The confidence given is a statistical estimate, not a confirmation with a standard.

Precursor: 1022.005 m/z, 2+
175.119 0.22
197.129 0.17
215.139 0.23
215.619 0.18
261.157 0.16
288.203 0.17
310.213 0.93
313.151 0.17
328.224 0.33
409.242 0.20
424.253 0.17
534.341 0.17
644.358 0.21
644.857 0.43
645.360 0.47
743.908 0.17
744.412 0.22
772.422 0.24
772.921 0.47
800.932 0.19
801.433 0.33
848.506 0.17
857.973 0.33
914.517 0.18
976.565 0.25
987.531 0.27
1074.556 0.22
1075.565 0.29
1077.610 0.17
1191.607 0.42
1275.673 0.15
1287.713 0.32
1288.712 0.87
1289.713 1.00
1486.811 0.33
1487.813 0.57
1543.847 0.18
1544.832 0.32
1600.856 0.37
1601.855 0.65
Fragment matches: 1191.607 = y11; 409.242 = b4; 261.157 = y3
Putative peptide: [-17.0265]-QVVVEGQEPANFWMALGGK (0.60)

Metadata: The material is from Mus musculus. Sample conditions: genotype: wild type; health: healthy. The protease used was trypsin. MS2 spectra: HCD, acquired on Q Exactive HF-X.